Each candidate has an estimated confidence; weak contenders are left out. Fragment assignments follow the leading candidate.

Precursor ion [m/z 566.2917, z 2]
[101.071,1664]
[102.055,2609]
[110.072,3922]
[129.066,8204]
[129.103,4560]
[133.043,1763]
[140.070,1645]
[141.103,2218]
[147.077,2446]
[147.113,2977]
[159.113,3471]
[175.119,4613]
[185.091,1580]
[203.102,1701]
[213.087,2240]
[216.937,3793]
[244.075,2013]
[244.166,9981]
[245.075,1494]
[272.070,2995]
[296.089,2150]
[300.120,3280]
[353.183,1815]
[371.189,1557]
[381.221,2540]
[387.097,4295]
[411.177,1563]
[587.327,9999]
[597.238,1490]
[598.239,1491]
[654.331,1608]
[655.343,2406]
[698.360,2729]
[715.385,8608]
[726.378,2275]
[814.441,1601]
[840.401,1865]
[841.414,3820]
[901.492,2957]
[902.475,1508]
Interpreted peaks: y1 +R = 175.12, y5 = 587.33, y6 +Q = 715.39, y8 +SV = 901.49, y6-NH3 = 698.36, b2-H2O = 213.09, b3-H2O = 300.12, a1 = 102.06, a2 = 203.10, Q immonium = 101.07
ID: ETSVQGQQVR (prob. 0.99)
Molecular formula: C45H78N16O18 | Monoisotopic mass: 1130.5680 Da | Mass error: +0.7 ppm | Matched intensity: 32% | Cleavages seen: 4 of 9 | Observed mass: 1130.569 Da | Residues whose order the peaks leave open: E1-T2, S3-V4, G6-V9

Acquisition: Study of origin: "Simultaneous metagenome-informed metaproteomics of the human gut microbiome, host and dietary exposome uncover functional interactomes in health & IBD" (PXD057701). The study's record names Homo sapiens and Mus musculus. Protease used: trypsin. These are HCD spectra.